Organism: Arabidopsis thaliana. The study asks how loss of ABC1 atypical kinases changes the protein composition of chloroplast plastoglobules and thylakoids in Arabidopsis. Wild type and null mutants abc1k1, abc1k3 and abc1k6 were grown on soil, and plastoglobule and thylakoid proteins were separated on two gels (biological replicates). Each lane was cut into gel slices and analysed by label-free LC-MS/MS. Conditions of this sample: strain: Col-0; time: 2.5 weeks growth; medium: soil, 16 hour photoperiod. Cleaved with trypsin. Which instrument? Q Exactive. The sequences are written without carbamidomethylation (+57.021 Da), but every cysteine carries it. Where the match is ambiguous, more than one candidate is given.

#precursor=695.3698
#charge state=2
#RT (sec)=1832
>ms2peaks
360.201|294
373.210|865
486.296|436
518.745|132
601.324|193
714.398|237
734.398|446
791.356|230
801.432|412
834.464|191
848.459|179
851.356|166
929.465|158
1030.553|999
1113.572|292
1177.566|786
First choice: IVM[+15.9949]TQSLDLPEK (0.99)
Theoretical neutral mass: 1388.7221 Da | Backbone bonds with an ion: 7 of 11 | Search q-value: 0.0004 | Neutral mass: 1388.725 Da
Ion assignments:
b3 360.201
y3 373.210
y4 486.296
y5 601.324
y6 714.398
y7 801.432
y9 1030.553
y10 1177.566